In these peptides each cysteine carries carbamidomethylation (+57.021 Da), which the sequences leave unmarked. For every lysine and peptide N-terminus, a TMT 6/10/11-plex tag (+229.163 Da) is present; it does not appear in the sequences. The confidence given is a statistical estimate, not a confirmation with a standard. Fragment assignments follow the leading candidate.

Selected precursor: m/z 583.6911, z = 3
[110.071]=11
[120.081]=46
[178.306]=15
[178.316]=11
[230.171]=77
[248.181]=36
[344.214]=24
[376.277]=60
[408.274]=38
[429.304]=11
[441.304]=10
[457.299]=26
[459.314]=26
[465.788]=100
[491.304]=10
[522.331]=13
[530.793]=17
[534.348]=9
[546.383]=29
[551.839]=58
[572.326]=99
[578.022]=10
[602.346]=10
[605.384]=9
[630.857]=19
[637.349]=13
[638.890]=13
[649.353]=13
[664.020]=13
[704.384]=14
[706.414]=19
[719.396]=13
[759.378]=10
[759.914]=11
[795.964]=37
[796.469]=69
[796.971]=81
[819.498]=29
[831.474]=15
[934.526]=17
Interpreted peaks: b4^2 465.788 | whole tag 230.171 | y1 376.277 | b3^2 408.274 | y3 546.383 | y5 819.498 | b7^2 630.857 | y4 706.414 | y6 934.526 | b5^2 522.331 | precursor-NH3^3 578.022 | b6^2 602.346
Interpretation: KIN[Deamidated]DLCGIK
Probability: 0.98
Chemical formula: C69[13C]12H140N15[15N]3O21S | Calculated monoisotopic mass: 1748.0475 Da | Bonds covered: 6 of 8 | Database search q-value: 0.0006

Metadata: The biological material was derived from Arabidopsis thaliana. The sample: strain: Col-4; material: seedlings; genotype: wild type; medium: half-strength Murashige and Skoog, 1% sucrose, agar; fraction: 5. Digestion of the proteins employed trypsin. The fragmentation method was HCD, and the measurements were made on Orbitrap Fusion Lumos.